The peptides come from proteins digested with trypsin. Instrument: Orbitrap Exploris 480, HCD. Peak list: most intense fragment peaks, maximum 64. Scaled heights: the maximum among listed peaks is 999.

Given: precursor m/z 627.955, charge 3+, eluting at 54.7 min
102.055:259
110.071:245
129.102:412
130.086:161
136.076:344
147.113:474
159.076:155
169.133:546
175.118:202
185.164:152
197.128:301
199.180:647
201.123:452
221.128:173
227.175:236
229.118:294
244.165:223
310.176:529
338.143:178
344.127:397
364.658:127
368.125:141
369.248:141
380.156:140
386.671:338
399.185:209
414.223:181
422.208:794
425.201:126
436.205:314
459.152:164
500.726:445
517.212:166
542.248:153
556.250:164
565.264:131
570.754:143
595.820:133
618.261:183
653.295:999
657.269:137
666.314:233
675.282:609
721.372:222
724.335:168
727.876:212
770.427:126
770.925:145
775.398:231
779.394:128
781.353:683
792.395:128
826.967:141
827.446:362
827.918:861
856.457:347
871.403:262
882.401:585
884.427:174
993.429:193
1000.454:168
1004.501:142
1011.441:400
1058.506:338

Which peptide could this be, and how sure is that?
[Acetyl]-AEHHTGPVETGAPMDYK
Match confidence: 99%
Alternative assignments: -

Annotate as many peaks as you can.
y5 653.295
y7 781.353
b6 675.282
y8 882.401
internal-PV-CO 169.133
y2 310.176
y1 147.113
internal-VE-CO 201.123
b9++ 500.726
y1-H2O 129.102
y9 1011.441
internal-PMD 344.127
immonium Y 136.076
b7++ 386.671
b8++ 436.205
internal-PV 197.128
internal-VE 229.118
b8 871.403
immonium E 102.055
immonium H 110.071
y9-H2O 993.429
b5 618.261
b6++ 338.143
y6 724.335
b9 1000.454
b4 517.212
y1-NH3 130.086
internal-TG 159.076
b10-H2O++ 542.248
b11-H2O++ 570.754
b3 380.156
b6-H2O 657.269
y3 425.201

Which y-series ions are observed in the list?
y1, y2, y3, y5, y6, y7, y8 and y9.